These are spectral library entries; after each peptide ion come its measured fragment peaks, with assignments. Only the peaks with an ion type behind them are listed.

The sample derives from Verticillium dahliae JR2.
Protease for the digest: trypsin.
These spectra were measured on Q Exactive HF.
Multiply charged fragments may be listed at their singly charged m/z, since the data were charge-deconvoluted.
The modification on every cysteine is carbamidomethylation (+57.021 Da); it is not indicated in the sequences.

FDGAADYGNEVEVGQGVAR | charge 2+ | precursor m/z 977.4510
136.076:49 "Y immonium"
173.056:33 "internal-DG"
175.119:82 "y1"
200.102:39 "internal-GAA"
235.109:38 "a2"
244.093:184 "internal-NE"
246.156:128 "y2"
263.103:128 "b2"
315.130:251 "internal-DGAA"
320.124:368 "b3"
335.136:24 "internal-YGN"
363.166:111 "a4"
373.150:22 "b4-H2O"
391.161:137 "b4"
402.246:202 "y4"
434.204:36 "a5"
444.189:22 "b5-H2O"
462.199:52 "b5"
464.179:26 "internal-YGNE"
530.303:58 "y5"
559.216:108 "b6-H2O"
570.300:32 "y6-NH3"
577.226:118 "b6"
587.326:687 "y6"
686.395:406 "y7"
722.279:45 "b7-H2O"
740.292:45 "b7"
797.425:38 "y8-H2O"
815.437:579 "y8"
914.506:428 "y9"
1043.550:227 "y10"
1157.594:155 "y11"
1214.612:999 "y12"
1377.675:602 "y13"
1492.703:462 "y14"
1563.742:171 "y15"
ID confidence: confident